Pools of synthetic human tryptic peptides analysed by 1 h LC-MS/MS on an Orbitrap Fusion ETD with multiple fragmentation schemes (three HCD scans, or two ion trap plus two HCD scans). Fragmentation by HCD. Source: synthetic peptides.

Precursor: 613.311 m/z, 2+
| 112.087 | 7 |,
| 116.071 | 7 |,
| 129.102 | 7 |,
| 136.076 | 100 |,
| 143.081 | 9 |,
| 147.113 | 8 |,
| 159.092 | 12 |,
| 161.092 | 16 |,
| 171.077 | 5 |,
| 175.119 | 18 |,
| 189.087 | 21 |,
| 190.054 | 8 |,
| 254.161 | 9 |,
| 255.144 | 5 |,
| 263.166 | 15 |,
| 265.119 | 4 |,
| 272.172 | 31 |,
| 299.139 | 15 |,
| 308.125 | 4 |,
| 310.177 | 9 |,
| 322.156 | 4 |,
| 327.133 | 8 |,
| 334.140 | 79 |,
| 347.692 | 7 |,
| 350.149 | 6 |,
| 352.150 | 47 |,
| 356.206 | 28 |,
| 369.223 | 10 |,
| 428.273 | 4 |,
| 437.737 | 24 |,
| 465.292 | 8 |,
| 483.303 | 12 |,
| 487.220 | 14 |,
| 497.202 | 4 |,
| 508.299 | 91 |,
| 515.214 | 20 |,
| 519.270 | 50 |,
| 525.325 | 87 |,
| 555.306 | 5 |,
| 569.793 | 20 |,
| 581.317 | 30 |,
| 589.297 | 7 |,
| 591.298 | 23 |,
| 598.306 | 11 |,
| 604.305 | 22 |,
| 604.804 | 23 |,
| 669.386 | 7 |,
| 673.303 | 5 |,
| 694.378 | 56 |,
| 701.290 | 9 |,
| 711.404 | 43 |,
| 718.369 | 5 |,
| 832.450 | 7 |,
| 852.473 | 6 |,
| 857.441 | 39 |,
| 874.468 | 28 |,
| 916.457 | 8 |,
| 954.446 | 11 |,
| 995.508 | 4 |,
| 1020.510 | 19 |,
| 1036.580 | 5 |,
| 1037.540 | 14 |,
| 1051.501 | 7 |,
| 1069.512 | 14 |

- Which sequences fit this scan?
  STYYWPRPR
Confidence: 99%

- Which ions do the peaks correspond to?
  112.087 [imm. R-17]; 136.076 [imm. Y]; 159.092 [imm. W]; 161.092 [a2]; 171.077 [b2-18]; 175.119 [y1]; 189.087 [b2]; 254.161 [y2-18]; 255.144 [y2-17]; 263.166 [y4^2]; 265.119 [internal-TY]; 272.172 [y2]; 299.139 [internal-YY-28]; 322.156 [internal-YW-28]; 327.133 [internal-YY]; 334.140 [b3-18]; 347.692 [y5-17^2]; 350.149 [internal-YW]; 352.150 [b3]; 356.206 [y5^2]; 428.273 [y3]; 437.737 [y6^2]; 487.220 [a4]; 497.202 [b4-18]; 508.299 [y4-17]; 515.214 [b4]; 519.270 [y7^2]; 525.325 [y4]; 569.793 [y8^2]; 604.305 [p-18^2]; 604.804 [p-18^2 iso1]; 694.378 [y5-17]; 701.290 [b5]; 711.404 [y5]; 857.441 [y6-17]; 874.468 [y6]; 954.446 [b7]; 1020.510 [y7-17]; 1037.540 [y7]; 1051.501 [b8]

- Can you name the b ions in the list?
  b2, b3, b4, b5, b7 and b8.

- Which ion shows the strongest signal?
  At m/z 136.076: imm. Y, corresponding to the immonium ion of tyrosine.

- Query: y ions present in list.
  y1, y2, y3, y4, y5, y6, y7 and y8.